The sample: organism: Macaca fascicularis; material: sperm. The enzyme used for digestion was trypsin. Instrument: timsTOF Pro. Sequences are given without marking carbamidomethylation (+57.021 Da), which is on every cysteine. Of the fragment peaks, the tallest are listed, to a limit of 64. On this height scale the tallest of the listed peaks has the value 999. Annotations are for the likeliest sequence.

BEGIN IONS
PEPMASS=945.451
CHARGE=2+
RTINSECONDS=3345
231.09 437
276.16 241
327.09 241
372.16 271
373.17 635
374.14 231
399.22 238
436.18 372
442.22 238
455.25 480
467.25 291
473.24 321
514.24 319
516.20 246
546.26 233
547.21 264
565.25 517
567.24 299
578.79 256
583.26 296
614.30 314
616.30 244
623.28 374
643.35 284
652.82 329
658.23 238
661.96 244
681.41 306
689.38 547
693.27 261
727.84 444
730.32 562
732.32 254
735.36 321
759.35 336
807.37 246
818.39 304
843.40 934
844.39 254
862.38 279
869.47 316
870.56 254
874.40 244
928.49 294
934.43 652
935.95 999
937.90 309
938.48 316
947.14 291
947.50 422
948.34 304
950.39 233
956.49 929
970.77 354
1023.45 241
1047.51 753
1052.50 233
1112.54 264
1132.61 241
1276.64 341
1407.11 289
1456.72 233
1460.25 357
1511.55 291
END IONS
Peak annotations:
276.16,y2
373.17,b3
436.18,y3
547.21,y4-NH3
583.26,b5-H2O
730.32,b6
843.40,b7
928.49,a8
934.43,y7
938.48,b8-H2O
956.49,b8
1047.51,y8
Proposed sequence: DKEVEELLQEIQCEK
Assignment confidence: very likely, 90%
Elemental formula: C79H132N20O31S | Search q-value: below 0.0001 | Neutral mass: 1888.887 Da | Stretches of unproven order: D1-E3, V4-E6, Q9-Q12, E14-K15